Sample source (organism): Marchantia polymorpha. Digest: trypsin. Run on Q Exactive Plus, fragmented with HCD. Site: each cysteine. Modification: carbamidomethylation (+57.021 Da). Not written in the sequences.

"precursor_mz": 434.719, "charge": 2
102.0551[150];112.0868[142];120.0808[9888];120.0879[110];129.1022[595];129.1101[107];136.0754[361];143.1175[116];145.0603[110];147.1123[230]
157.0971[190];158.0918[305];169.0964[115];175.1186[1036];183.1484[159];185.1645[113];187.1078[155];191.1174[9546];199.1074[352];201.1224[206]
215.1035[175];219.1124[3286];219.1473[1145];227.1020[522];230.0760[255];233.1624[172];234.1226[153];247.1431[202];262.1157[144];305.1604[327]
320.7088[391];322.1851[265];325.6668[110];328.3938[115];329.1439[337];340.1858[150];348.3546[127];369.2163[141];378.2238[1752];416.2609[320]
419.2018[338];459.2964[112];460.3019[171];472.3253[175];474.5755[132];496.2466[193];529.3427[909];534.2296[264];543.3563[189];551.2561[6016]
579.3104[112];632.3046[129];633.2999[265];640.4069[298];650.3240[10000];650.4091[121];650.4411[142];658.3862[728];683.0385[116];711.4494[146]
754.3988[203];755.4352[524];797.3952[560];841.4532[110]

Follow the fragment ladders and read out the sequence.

Neutral mass 867.423 Da (precursor m/z 434.719, 2+).

y ions in order from the C-terminus, measured from water plus a proton (19.018):
y1 175.1186: +156.1008 = R
y2 322.1851: +147.0665 = F
y4 551.2561: +229.0710 = a gap that may be D + N (this step gives no order)
y5 650.3240: +99.0679 = V
y6 797.3952: +147.0712 = F
From the final y ion to the whole peptide (MH+): 71.04 = A

Sequence with mass gaps: AFV<229.0710>FR.

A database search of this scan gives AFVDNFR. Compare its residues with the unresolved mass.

DN accounts for the 229.0710 gap (calc. 229.070).
Whole peptide: calculated 867.424 Da, measured 867.423.

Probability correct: 0.98
Annotated peaks:
- y1 +R, 175.1186
- y2 +F, 322.1851
- y4 +DN, 551.2561
- y5 +V, 650.3240
- y5(2+), 325.6668
- y6 +F, 797.3952
- b2 +AF, 219.1124
- y1-NH3, 158.0918
- y2-NH3, 305.1604
- y3-NH3, 419.2018
- y4-NH3, 534.2296
- y5-NH3, 633.2999
- a2, 191.1174
- VD-CO internal, 187.1078
- VD internal, 215.1035
- FV-CO internal, 219.1473
- DN internal, 230.0760
- NF-CO internal, 234.1226
- FV internal, 247.1431
- NF internal, 262.1157
- VDN internal, 329.1439
- Imm-R-NH3, 112.0868
- Imm-F, 120.0808
Looks chimeric with: IPEIAAVR, charge 2, m/z 434.77; its peaks: b3 340.1858, y4 416.2609, y5 529.3427, y6 658.3862, y7 755.4352